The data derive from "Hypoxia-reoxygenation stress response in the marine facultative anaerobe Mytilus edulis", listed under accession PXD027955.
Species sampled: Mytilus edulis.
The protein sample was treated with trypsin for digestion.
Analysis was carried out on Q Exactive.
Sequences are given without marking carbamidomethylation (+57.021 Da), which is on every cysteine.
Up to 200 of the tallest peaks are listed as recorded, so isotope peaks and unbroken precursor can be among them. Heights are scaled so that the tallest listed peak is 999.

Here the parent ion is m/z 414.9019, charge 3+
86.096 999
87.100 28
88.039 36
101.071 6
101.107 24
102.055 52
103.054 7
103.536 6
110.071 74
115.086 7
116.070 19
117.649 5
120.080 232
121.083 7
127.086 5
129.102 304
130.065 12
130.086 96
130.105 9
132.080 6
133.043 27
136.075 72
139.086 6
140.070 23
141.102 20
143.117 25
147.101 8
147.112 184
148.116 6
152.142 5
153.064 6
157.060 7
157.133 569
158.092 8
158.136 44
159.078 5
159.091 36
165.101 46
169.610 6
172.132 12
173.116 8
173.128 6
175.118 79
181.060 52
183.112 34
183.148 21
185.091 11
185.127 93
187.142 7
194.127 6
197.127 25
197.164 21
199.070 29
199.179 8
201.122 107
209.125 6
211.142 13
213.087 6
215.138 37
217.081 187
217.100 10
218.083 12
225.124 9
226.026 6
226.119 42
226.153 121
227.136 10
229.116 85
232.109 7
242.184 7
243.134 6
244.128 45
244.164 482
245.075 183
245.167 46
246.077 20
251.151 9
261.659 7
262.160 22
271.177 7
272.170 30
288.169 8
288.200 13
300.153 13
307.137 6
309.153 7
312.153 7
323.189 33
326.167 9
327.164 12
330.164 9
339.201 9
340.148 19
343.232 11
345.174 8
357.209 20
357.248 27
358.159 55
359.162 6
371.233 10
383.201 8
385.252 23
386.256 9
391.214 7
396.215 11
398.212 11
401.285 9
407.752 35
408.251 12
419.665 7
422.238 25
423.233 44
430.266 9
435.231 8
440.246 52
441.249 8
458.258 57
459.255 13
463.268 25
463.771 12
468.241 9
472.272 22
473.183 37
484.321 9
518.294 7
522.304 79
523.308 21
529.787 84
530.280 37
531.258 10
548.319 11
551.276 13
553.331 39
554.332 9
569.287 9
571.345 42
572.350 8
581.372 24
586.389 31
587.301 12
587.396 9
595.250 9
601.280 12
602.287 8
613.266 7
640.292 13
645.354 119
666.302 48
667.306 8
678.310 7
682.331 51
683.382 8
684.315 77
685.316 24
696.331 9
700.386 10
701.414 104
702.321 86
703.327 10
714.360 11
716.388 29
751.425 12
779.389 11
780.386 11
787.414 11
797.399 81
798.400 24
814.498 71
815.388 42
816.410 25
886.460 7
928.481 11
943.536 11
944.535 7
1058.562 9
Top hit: ALDELDKTIPK (99%)
Molecular formula: C55H95N13O19; Monoisotopic mass: 1241.6867 Da; Precursor error: -2.3 ppm; Cleavages seen: 8 of 10; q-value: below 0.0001; Neutral mass: 1241.684 Da; Order not shown by the fragments: A1-L2, K7-T8
Fragment annotation: {"86.096": "imm. L/I", "157.133": "a2", "244.164": "y2", "129.102": "y1-H2O", "217.081": "internal DE-CO", "147.112": "y1", "245.075": "internal DE", "226.153": "y2-H2O", "201.122": "internal LD-CO", "701.414": "y6", "130.086": "y1-NH3", "185.127": "b2", "229.116": "internal LD", "529.787": "y9²⁺", "814.498": "y7", "458.258": "internal LDKT", "358.159": "internal LDE", "102.055": "imm. E", "245.167": "y2 M+1", "244.128": "internal DK", "158.136": "a2 M+1", "473.183": "internal DELD", "215.138": "internal TI", "88.039": "imm. D", "407.752": "y7²⁺", "586.389": "y5", "87.100": "imm. L/I M+1", "357.248": "y3", "463.268": "y8-H2O²⁺", "197.127": "internal TI-H2O", "101.107": "imm. K", "472.272": "y8²⁺", "183.148": "internal IP-CO", "357.209": "internal LDK", "246.077": "internal DE M+1", "340.148": "internal LDE-H2O", "211.142": "internal IP", "300.153": "b3", "218.083": "internal DE-CO M+1", "408.251": "y7²⁺ M+1", "463.771": "y8-H2O²⁺ M+1", "327.164": "internal DKT-H2O", "343.232": "internal KTI", "943.536": "y8", "227.136": "y2-NH3", "130.105": "y1-H2O M+1", "587.396": "y5 M+1", "1058.562": "y9", "225.124": "internal EL-H2O", "345.174": "internal DKT", "187.142": "internal TI-CO", "944.535": "y8 M+1", "243.134": "internal EL", "359.162": "internal LDE M+1", "148.116": "y1 M+1"}